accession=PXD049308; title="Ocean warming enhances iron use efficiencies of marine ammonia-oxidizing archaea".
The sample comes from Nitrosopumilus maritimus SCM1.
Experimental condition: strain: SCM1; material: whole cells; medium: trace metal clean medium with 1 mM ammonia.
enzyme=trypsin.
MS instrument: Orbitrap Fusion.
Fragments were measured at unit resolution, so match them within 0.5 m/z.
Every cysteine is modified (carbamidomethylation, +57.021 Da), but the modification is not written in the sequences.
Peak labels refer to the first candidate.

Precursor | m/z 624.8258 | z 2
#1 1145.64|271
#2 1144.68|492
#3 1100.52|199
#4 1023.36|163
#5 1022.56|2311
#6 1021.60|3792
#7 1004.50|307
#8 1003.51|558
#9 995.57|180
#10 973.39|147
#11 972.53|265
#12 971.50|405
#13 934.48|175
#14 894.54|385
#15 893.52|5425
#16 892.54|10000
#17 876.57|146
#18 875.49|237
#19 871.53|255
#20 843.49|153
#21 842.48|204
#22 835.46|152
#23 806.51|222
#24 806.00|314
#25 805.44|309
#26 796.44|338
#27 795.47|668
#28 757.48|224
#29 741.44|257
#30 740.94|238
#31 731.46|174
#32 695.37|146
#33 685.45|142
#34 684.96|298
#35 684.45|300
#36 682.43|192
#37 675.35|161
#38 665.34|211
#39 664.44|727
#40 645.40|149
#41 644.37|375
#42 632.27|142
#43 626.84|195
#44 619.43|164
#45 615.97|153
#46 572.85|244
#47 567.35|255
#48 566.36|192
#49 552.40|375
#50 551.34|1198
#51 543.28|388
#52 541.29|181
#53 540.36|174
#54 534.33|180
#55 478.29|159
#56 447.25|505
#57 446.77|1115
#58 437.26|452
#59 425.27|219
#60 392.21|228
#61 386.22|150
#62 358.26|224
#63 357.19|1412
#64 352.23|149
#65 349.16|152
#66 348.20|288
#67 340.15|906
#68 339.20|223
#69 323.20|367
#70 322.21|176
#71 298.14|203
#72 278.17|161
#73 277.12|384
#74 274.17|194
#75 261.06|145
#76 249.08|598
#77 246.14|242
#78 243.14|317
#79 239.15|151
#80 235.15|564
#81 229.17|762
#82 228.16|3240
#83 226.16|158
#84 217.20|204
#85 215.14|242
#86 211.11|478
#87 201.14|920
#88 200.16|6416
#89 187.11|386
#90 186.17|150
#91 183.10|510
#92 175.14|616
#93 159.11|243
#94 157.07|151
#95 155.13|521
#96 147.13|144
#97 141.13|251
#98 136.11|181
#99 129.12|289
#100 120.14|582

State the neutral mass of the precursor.
1247.637 Da, which is the difference m/z − 1.00728 multiplied by 2.

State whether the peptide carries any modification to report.
Negative.

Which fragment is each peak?
175.14: y1 +R
551.34: y4 +NYV
664.44: y5 +I
892.54: y7 +PM
446.77: y7++
1021.60: y8 +E
228.16: b2 +NI
357.19: b3 +E
875.49: y7-NH3
1003.51: y8-H2O
211.11: b2-NH3
339.20: b3-H2O
340.15: b3-NH3
567.35: b5-H2O
200.16: a2
358.26: b3 isotope
552.40: y4 isotope
665.34: y5 isotope
876.57: y7-NH3 isotope
893.52: y7 isotope
1022.56: y8 isotope

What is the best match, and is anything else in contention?
NIEPMINYVR (very high)